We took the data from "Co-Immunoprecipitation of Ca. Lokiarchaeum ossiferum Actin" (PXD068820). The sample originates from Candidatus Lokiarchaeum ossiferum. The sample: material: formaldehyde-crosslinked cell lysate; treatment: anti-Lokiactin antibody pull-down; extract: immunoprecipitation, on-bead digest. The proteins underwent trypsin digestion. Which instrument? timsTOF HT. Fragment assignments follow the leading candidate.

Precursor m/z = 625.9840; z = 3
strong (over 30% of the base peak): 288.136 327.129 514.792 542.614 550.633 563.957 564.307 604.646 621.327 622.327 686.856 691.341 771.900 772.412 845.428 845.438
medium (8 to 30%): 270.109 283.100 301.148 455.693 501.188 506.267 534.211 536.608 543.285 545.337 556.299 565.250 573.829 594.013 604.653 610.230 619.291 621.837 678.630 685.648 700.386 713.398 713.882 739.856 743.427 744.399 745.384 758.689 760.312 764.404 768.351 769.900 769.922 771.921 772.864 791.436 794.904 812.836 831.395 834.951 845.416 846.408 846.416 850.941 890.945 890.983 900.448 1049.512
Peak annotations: 506.267 is y9-NH3++, 514.792 is y9++, 604.653 is precursor-CH4SO+++, 622.327 is y11++, 686.856 is y12++, 743.427 is y6, 771.900 is y14++, 845.428 is y15++
Assignment: SVM[Oxidation]GLESQIGDCIVRPR
Conf.: 0.80
Observed mass: 1874.930 Da